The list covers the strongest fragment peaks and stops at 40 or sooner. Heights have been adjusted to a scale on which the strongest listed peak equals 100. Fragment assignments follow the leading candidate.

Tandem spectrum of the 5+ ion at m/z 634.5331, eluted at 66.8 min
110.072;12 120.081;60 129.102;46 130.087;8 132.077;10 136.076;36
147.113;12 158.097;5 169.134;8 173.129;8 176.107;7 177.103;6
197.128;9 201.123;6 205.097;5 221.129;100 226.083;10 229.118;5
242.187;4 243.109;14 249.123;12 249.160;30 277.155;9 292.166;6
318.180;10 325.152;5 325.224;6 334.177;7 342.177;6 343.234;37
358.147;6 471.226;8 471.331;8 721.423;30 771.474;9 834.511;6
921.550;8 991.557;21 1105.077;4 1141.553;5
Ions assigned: 147.113 y1+ +K; 343.234 y3+ +PV; 471.331 y4+ +K; 721.423 y6+ +SY; 834.511 y7+ +I; 921.550 y8+ +S; 1105.077 y19++; 249.123 b2+ +TF; 129.102 y1-H2O+; 130.087 y1-NH3+; 325.224 y3-H2O+; 221.129 a2+; 169.134 internal PV-CO; 173.129 internal SI-CO; 197.128 internal PV; 201.123 internal SI; 229.118 internal VE; 242.187 internal IK; 243.109 internal NQ; 249.160 internal YL-CO; 277.155 internal YL; 292.166 internal YK; 342.177 internal NQV; 471.226 internal PEMI; 110.072 imm. H; 120.081 imm. F; 136.076 imm. Y
Rank 1: TFNQVEIKPEMIGHYLAEFSISYKPVK - 90%
Mods: none | Precursor mass error: -2.3 ppm | Measured neutral mass: 3167.629 Da | Residues the ladder does not order: T1-F2, N3-K8, P9-F19, S22-Y23, P25-V26

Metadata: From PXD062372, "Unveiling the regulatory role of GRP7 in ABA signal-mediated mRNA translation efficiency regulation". Source organism: Arabidopsis thaliana. The study examines how abscisic acid signalling regulates mRNA translation efficiency in Arabidopsis through the RNA-binding proteins GRP7 and GRP8. In this proteomics part, FLAG-tagged ribosomal protein eL18 was immunoprecipitated from transgenic seedlings to identify ribosome-associated proteins, with wild-type Col-0 seedlings as the negative control. Digestion: trypsin. Fragmentation used: HCD.